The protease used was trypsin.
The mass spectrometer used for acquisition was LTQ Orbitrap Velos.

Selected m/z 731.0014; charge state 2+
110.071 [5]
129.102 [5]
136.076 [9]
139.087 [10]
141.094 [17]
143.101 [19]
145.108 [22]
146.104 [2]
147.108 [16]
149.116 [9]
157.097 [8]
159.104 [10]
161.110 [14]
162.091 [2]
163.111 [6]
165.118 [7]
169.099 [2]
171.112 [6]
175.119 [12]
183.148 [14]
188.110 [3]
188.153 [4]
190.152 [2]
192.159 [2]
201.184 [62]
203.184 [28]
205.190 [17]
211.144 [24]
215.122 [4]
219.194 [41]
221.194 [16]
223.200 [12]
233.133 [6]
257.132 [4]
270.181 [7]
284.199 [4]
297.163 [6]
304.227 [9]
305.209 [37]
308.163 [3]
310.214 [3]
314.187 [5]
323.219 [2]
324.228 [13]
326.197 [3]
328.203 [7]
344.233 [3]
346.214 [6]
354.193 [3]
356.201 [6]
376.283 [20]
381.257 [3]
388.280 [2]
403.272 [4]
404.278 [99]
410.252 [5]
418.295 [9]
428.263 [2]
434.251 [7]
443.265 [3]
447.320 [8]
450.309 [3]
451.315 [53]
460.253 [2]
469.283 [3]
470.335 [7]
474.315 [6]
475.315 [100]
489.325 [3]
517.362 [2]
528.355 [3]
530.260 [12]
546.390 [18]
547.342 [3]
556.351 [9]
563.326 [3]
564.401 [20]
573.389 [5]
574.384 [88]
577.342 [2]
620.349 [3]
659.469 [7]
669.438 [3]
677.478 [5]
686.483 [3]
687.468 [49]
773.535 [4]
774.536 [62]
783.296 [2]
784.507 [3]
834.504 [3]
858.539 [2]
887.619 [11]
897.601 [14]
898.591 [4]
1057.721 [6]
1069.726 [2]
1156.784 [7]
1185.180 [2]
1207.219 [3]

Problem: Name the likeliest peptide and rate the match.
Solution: [iTRAQ8plex]-VAVLPLLK[iTRAQ8plex]
Chance of being right: 99%

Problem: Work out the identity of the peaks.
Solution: 171.112 = internal AV; 183.148 = internal LP-CO; 211.144 = internal LP; 305.209 = cleaved tag; 324.228 = internal LPL; 376.283 = a1; 404.278 = b1; 447.320 = a2; 451.315 = y1; 475.315 = b2; 546.390 = a3; 564.401 = y2; 574.384 = b3; 659.469 = y3-H2O; 677.478 = y3; 687.468 = b4; 774.536 = y4; 887.619 = y5; 897.601 = b6; 1057.721 = y7